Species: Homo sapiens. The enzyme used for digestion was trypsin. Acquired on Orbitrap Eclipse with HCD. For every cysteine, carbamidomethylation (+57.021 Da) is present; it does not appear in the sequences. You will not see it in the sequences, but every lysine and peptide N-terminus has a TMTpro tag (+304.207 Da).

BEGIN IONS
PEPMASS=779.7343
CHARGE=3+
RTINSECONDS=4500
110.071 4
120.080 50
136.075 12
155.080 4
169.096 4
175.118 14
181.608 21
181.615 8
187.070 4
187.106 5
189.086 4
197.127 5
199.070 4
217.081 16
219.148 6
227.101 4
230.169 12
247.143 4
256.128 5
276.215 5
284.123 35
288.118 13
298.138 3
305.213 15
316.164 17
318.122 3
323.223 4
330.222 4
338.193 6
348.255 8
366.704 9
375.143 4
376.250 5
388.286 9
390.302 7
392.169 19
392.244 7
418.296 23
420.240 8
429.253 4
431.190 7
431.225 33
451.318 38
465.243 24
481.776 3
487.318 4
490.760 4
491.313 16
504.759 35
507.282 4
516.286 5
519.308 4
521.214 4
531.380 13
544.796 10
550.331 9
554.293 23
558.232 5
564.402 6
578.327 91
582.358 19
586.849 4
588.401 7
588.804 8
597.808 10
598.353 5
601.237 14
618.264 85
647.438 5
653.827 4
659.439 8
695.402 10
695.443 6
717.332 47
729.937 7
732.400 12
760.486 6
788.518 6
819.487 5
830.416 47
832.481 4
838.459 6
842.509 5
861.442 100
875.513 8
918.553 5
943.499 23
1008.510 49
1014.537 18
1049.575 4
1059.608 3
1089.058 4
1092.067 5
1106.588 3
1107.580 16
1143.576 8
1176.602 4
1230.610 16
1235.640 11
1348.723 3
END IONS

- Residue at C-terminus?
  Arginine, symbol R.

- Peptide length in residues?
  The peptide has 18 residues.

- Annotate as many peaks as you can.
  y1 +R = 175.118; y3 +GC = 392.169; y4 +E = 521.214; y5 +P = 618.264; y6 +V = 717.332; y7 +L = 830.416; y8 +L = 943.499; y9 +A = 1014.537; y10 +E = 1143.576; y11 +S = 1230.610; b1 +C = 465.243; b2 +L = 578.327; b4 +PG = 732.400; b5 +E = 861.442; b6 +F = 1008.510; b7 +V = 1107.580; y2-NH3 = 318.122; y3-NH3 = 375.143; y5-NH3 = 601.237; b8-H2O = 1176.602; a2 = 550.331; PG internal = 155.080; VS-H2O internal = 169.096; GE internal = 187.070; VS internal = 187.106; SE-CO internal = 189.086; VP internal = 197.127; SE-H2O internal = 199.070; SE internal = 217.081; FV-CO internal = 219.148; PE internal = 227.101; FV internal = 247.143; PGE internal = 284.123; SEA internal = 288.118; PGEF internal = 431.190; immonium F = 120.080; intact tag = 305.213

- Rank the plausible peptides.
  CLPGEFVSEALLVPEGCR
Match confidence: very strong

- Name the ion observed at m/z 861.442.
  The ion at m/z 861.442 is b5, corresponding to the first 5 residues (CLPGE), charge 1+.

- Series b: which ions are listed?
  b1, b2, b4, b5, b6 and b7.

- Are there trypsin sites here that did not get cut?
  None.